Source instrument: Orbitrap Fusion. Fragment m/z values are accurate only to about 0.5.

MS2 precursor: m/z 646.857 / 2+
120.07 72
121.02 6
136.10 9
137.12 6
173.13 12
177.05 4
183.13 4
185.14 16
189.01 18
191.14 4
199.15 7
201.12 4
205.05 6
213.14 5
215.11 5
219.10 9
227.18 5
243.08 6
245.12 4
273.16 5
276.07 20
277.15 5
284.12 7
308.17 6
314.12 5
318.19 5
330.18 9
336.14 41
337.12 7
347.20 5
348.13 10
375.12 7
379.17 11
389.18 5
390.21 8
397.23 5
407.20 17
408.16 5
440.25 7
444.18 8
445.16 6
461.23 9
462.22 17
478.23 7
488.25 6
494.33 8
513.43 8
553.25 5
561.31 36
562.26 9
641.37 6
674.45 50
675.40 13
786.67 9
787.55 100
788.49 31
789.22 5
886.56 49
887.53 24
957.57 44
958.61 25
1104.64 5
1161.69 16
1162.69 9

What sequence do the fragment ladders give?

Given a precursor m/z of 646.857 and a charge of 2+, the neutral mass equals 1291.699 Da.

Beginning at water plus a proton (19.018), read the y ions from the C-terminus:
y 185.14: +166.12 = unidentified residues
y 348.13: +162.99 = Y
y 462.22: +114.09 = N
y 561.31: +99.09 = V
y 674.45: +113.14 = L/I
y 787.55: +113.10 = L/I
y 886.56: +99.01 = V
y 957.57: +71.01 = A
y 1104.64: +147.07 = F
y 1161.69: +57.05 = G
Taking the last y ion from MH+ leaves 131.02 = M

b series, read from the N-terminus, beginning at a proton (1.007):
b2 189.01: +188.00 = tentatively G + M, or S + T, order unknown
b3 336.14: +147.13 = F
b4 407.20: +71.06 = A

These steps get as far as MGFAVLLVNY[166.12], leaving the gaps open. L = Leu or Ile.

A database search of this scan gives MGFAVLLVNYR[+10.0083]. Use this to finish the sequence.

166.12: R[+10.0083], 166.109 by calculation
Total: 1291.699 Da calculated, 1291.699 Da from the precursor.

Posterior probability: 0.99
Identified fragments: {"imm(F)": 120.07, "imm(Y)": 136.10, "y1": 185.14, "b2": 189.01, "a3": 308.17, "b3-H2O": 318.19, "y2-H2O": 330.18, "b3": 336.14, "y2": 348.13, "a4": 379.17, "b4-H2O": 389.18, "b4-NH3": 390.21, "b4": 407.20, "b4 isotope": 408.16, "y3": 462.22, "a5": 478.23, "b5-H2O": 488.25, "y4": 561.31, "y4 isotope": 562.26, "y5": 674.45, "y5 isotope": 675.40, "y6": 787.55, "y6 isotope": 788.49, "y7": 886.56, "y7 isotope": 887.53, "y8": 957.57, "y8 isotope": 958.61, "y9": 1104.64, "y10": 1161.69, "y10 isotope": 1162.69}